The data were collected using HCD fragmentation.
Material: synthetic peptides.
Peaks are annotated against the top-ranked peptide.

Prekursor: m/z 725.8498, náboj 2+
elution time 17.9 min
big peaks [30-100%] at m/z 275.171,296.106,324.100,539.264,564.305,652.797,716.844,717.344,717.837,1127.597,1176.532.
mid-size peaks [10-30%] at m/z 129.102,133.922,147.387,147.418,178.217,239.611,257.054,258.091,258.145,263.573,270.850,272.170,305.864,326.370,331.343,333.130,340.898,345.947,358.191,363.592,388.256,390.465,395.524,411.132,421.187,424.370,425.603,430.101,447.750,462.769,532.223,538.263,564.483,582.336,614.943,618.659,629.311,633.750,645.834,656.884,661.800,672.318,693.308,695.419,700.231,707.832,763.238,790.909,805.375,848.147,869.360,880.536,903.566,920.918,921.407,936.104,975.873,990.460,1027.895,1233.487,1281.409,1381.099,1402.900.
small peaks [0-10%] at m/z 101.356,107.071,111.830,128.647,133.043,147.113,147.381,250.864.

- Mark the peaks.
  [(129.10, "y1-H2O"), (133.04, "a1"), (147.11, "y1"), (258.15, "y2-NH3"), (275.17, "y2"), (296.11, "a2"), (324.10, "b2"), (388.26, "y3"), (411.13, "b3"), (532.22, "b9++"), (564.31, "y10++"), (582.34, "y5"), (645.83, "y11++"), (652.80, "b11++"), (695.42, "y6"), (716.84, "prec-H2O++"), (717.34, "prec-H2O++ isotope"), (869.36, "b7"), (880.54, "y8"), (1127.60, "y10"), (1176.53, "b10")]

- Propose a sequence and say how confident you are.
  C(cam)YSC(cam)GKLGHIQK (high)

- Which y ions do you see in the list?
  y1, y2, y3, y5, y6, y8, y10 and y11.

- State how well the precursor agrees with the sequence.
  Calculation gives m/z 725.8501, hence an error of -0.4 ppm.